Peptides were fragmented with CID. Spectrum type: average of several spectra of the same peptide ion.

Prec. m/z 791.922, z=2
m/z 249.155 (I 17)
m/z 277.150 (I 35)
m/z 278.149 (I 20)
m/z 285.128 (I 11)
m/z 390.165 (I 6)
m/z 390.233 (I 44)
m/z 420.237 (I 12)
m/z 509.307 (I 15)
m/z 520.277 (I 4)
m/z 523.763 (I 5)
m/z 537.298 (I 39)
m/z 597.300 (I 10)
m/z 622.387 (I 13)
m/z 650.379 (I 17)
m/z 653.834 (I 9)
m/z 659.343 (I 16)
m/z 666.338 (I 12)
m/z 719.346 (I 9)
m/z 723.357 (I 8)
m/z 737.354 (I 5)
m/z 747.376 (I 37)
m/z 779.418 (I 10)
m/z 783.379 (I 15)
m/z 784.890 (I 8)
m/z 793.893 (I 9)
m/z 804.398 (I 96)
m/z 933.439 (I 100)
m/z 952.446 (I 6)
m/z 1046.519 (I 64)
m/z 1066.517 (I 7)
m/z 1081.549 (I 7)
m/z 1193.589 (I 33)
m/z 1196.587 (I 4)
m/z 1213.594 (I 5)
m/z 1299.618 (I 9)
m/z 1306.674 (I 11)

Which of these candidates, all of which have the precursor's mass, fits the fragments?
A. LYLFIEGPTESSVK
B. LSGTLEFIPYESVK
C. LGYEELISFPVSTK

A fits best. Number of matched b and y ions: 15 for A, 0 for B and 0 for C.

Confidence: high
Marked peaks: 249.155 a2; 277.150 b2; 390.233 b3; 420.237 y4; 509.307 a4; 523.763 y10 2+; 537.298 b4; 597.300 y11 2+; 622.387 a5; 650.379 b5; 653.834 y12 2+; 747.376 y7; 779.418 b6; 804.398 y8; 933.439 y9; 1046.519 y10; 1193.589 y11; 1306.674 y12